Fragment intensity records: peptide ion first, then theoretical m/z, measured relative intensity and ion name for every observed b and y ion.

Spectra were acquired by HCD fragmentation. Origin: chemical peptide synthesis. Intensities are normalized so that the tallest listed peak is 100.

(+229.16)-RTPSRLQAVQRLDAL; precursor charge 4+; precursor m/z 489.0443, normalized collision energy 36
132.102 100 y1
193.639 60 b1^2+
203.139 40 y2
244.163 40 b2^2+
276.506 20 b5^3+
413.589 40 b9^3+
414.256 60 b5^2+
443.261 80 y8^2+
456.275 100 b10^3+
470.798 80 b6^2+
570.346 40 b8^2+
584.346 100 b13^3+
715.410 40 y6
733.926 60 y13^2+

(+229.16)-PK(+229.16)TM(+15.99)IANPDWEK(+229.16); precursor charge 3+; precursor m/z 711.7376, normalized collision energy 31
342.744 4 b2^2+
346.202 2 y3^2+
376.276 32 y1
393.268 7 b3^2+
452.242 38 y5^2+
466.786 24 b4^2+
505.318 29 y2
509.264 5 y6^2+
523.328 25 b5^2+
558.846 39 b6^2+
615.868 89 b7^2+
664.394 5 b8^2+
691.398 100 y3
721.908 35 b9^2+
785.529 2 b3
806.425 22 y4
814.947 3 b10^2+
879.468 6 b11^2+
903.477 89 y5
932.564 3 b4
1017.520 25 y6
1045.648 2 b5
1088.557 18 y7
1116.685 8 b6
1201.641 5 y8
1230.728 13 b7

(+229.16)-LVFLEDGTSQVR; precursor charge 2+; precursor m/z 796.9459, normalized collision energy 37
175.119 30 y1
274.187 4 y2
343.254 74 b1
402.246 3 y3
442.323 48 b2
489.278 4 y4
589.391 32 b3
647.347 100 y6
702.475 18 b4
762.374 16 y7
831.518 17 b5
891.417 12 y8
946.545 28 b6
1003.566 8 b7
1004.501 16 y9
1104.614 6 b8
1151.569 31 y10
1191.646 3 b9
1250.638 28 y11
1319.704 4 b10
1418.773 6 b11

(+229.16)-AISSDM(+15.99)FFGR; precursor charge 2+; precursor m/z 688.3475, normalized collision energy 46
175.119 57 y1
232.140 14 y2
301.207 92 b1
379.209 13 y3
414.291 43 b2
501.323 22 b3
526.277 16 y4
588.355 11 b4
703.382 100 b5

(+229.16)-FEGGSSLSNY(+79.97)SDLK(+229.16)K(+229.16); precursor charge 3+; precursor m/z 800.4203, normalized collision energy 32
367.270 8 y2^2+
376.276 30 y1
377.239 15 b1
423.812 100 y3^2+
481.326 7 y4^2+
506.281 20 b2
524.842 6 y5^2+
563.303 3 b3
646.357 4 y6^2+
703.378 8 y7^2+
707.356 8 b5
733.534 7 y2
746.894 19 y8^2+
803.436 7 y9^2+
846.952 8 y10^2+
890.468 4 y11^2+
907.472 12 b7
918.979 4 y12^2+
947.490 22 y13^2+
961.645 4 y4
994.504 9 b8
1012.011 8 y14^2+
1012.493 19 b14^2+
1048.677 5 y5
1108.547 5 b9
1553.636 13 b12

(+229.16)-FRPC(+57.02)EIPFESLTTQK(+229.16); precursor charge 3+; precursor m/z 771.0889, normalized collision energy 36
252.671 3 y2^2+
267.173 3 b2^2+
303.195 5 y3^2+
315.700 2 b3^2+
353.718 2 y4^2+
376.276 63 y1
377.239 2 b1
395.715 3 b4^2+
460.237 60 b5^2+
504.334 52 y2
516.779 36 b6^2+
533.340 8 b2
565.305 41 b7^2+
605.382 76 y3
630.393 1 b3
638.839 32 b8^2+
640.358 7 y9^2+
703.360 82 b9^2+
706.430 100 y4
746.876 78 b10^2+
790.423 3 b4
803.418 18 b11^2+
819.514 23 y5
853.942 11 b12^2+
904.466 2 b13^2+
906.546 41 y6
919.466 44 b5
968.014 2 y14^2+
968.495 3 b14^2+
1032.550 43 b6
1035.588 21 y7
1182.657 10 y8
1276.671 7 b8
1279.710 22 y9
1392.794 2 y10
1405.714 11 b9
1492.746 8 b10
1605.830 3 b11
1706.877 1 b12

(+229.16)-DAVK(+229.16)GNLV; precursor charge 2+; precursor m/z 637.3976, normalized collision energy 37
231.170 4 y2
345.197 38 b1
416.234 21 b2
436.784 20 b4^2+
465.303 12 y7^2+
515.303 24 b3
522.316 100 b6^2+
578.858 58 b7^2+
759.493 22 y5
858.561 9 y6
929.582 23 b5
1043.625 2 b6

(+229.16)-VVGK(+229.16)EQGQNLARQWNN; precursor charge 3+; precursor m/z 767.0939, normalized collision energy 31
133.061 17 y1
247.104 19 y2
329.239 81 b1
421.797 17 b4^2+
428.307 34 b2
433.183 8 y3
486.318 77 b5^2+
550.347 68 b6^2+
561.242 8 y4
578.858 26 b7^2+
642.887 59 b8^2+
699.909 77 b9^2+
717.343 19 y5
756.451 100 b10^2+
788.380 19 y6
791.969 62 b11^2+
870.020 26 b12^2+
901.464 9 y7
934.049 13 b13^2+
936.487 38 y14^2+
986.022 62 y15^2+
1015.507 15 y8
1027.089 17 b14^2+
1084.110 8 b15^2+
1200.587 11 y10
1328.645 9 y11